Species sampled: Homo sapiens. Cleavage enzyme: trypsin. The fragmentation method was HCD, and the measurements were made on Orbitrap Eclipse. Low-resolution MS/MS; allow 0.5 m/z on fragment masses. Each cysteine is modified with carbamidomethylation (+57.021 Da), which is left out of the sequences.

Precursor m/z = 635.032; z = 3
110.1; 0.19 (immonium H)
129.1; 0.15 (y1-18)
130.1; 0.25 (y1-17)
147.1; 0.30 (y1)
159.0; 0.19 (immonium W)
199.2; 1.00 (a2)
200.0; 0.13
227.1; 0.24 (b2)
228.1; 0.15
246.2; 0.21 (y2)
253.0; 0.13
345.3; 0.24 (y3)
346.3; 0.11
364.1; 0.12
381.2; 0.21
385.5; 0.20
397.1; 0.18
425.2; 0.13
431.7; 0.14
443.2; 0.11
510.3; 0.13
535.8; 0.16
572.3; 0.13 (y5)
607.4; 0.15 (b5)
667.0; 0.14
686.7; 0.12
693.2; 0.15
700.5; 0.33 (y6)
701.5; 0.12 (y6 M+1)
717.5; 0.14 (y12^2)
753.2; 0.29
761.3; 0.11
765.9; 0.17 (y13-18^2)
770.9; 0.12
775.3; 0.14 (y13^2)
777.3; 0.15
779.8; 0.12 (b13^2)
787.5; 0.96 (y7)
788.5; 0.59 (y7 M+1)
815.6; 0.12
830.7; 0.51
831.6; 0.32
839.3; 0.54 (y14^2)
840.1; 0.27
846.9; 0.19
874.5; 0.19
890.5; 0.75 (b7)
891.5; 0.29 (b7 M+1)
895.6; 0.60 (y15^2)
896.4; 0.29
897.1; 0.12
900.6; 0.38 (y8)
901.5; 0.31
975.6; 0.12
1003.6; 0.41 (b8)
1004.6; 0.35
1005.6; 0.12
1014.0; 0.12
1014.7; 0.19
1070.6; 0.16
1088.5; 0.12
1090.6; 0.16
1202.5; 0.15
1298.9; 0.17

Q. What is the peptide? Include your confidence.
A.
1. LLQDHPWLLSQNLVVK | 0.99

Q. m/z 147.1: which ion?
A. The ion at m/z 147.1 is y1, corresponding to the last residue (K), charge 1+.

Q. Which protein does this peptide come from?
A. ATP-citrate synthase (ACLY, P53396), residues 43 to 58.

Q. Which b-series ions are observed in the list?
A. b2, b5, b7, b8 and b13.